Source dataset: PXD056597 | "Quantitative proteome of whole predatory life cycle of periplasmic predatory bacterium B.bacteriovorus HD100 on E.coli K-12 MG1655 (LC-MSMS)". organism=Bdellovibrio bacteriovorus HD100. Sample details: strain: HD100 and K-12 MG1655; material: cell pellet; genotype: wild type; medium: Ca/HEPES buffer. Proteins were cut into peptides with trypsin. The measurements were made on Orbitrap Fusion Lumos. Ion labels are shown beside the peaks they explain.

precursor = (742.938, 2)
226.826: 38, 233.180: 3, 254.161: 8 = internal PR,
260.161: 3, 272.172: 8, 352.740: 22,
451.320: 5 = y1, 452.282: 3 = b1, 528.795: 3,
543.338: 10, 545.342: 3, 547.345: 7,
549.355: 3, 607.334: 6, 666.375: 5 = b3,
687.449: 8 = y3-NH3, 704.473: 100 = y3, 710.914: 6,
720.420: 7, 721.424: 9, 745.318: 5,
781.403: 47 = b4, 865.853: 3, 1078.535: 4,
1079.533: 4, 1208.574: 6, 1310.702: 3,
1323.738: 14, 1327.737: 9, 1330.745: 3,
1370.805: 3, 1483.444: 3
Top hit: [+304.2071]-FVDDPRK[+304.2071]
Certainty: leaning, 75%
Alternative assignments: another sequence or form - doubtful, 25%